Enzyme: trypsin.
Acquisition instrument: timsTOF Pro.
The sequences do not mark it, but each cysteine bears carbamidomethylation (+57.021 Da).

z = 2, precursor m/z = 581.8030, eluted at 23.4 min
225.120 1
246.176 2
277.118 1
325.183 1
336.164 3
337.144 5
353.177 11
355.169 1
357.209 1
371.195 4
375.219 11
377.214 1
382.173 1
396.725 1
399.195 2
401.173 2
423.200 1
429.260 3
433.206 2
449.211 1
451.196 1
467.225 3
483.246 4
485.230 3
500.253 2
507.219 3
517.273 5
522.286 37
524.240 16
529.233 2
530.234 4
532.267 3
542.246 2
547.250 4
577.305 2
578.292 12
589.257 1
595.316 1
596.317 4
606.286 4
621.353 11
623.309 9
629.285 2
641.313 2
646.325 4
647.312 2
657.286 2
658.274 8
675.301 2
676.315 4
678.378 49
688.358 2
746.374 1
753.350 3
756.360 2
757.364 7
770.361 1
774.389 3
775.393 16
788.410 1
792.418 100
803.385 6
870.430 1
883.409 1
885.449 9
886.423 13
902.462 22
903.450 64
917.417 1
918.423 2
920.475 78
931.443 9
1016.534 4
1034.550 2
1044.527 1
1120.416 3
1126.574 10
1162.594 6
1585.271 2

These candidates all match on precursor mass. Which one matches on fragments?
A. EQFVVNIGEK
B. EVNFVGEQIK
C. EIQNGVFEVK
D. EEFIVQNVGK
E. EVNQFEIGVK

Chosen: C (EIQNGVFEVK).

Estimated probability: 0.99
Peak labels:
246.176 → y_2
375.219 → y_3
522.286 → y_4
621.353 → y_5
678.378 → y_6
792.418 → y_7
920.475 → y_8
485.230 → b_4
542.246 → b_5
641.313 → b_6
917.417 → b_8
357.209 → y_3-H2O
775.393 → y_7-NH3
902.462 → y_8-H2O
903.450 → y_8-NH3
1016.534 → y_9-NH3
225.120 → b_2-H2O
353.177 → b_3-H2O
467.225 → b_4-H2O
524.240 → b_5-H2O
623.309 → b_6-H2O
1162.594 → parent
399.195 → int. QNGV
433.206 → int. GVFE